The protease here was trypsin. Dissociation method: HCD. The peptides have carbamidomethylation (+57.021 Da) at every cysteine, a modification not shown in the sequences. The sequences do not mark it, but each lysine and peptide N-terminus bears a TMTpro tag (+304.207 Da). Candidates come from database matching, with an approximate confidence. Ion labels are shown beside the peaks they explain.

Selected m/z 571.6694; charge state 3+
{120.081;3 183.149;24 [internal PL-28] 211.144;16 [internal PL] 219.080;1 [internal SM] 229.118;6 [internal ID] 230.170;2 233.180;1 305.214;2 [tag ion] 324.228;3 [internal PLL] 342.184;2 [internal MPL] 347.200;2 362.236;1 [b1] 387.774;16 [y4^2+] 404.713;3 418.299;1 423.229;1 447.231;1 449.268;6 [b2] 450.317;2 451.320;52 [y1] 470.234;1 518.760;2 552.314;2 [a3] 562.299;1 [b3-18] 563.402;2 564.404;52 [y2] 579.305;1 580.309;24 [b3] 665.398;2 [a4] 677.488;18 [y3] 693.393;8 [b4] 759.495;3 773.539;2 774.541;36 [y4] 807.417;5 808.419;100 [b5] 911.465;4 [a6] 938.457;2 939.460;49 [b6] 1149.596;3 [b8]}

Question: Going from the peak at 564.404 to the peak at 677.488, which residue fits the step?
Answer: The gap amounts to 113.084; the matching residue is leucine or isoleucine (L/I) at residue mass 113.084.

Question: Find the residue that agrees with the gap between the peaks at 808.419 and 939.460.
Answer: Gap 131.041: methionine (M), residue mass 131.040.

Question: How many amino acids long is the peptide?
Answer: 10 residues in total.

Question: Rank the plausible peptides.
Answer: GSMIDMPLLK
Match probability: 0.99
Also possible: nothing close

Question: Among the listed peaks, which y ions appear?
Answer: y1, y2, y3 and y4.

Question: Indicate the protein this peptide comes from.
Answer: Citramalyl-CoA lyase, mitochondrial (Clybl, Q8R4N0), residues 314 to 323; number of other genes with the same peptide: 1.